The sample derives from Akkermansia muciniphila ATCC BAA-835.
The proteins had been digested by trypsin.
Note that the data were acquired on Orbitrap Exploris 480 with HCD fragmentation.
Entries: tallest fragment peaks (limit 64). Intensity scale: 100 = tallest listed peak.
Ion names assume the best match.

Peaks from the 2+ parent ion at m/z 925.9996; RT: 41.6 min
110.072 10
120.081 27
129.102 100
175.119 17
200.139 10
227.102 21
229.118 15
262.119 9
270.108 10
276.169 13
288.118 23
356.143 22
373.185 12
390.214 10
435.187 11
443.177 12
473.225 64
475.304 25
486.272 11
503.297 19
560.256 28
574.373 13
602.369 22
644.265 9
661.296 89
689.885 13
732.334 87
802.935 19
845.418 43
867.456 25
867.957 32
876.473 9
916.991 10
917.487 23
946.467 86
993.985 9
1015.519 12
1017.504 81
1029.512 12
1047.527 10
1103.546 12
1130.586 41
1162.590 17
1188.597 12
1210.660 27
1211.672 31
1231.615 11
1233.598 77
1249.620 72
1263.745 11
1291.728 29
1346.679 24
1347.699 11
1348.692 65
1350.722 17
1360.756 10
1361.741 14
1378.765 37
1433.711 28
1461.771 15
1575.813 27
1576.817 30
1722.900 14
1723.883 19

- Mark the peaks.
  1249.620 = y_10, 1348.692 = y_11, 473.225 = y_4, 1378.765 = b_11, 867.957 = b_14++ isotope, 1576.817 = y_13 isotope, 1291.728 = b_10, 560.256 = y_5, 1575.813 = y_13, 120.081 = imm F, 475.304 = a_4, 867.456 = b_14++, 917.487 = parent-NH3++, 356.143 = int. PEE, 602.369 = b_5, 503.297 = b_4, 802.935 = b_13++, 1162.590 = y_9, 229.118 = y_2-H2O, 1461.771 = y_12, 1722.900 = y_14, 1361.741 = b_11-NH3, 574.373 = a_5, 276.169 = b_2, 689.885 = b_11++, 373.185 = b_3-NH3, 443.177 = int. SPEE, 1015.519 = y_8, 486.272 = b_4-NH3, 1231.615 = y_10-H2O, 916.991 = parent-H2O++, 390.214 = b_3, 1360.756 = b_11-H2O

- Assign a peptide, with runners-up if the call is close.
  KFNIVSFRWLSPEEV
Probability correct: 0.99
Another precursor seems to contribute: GETMSLCLATLAPMEER [z=2] - 175.119 = y_1, 288.118 = b_3, 661.296 = y_5, 732.334 = y_6, 845.418 = y_7, 946.467 = y_8, 1017.504 = y_9, 1130.586 = y_10, 1233.598 = y_11, 1346.679 = y_12, 1433.711 = y_13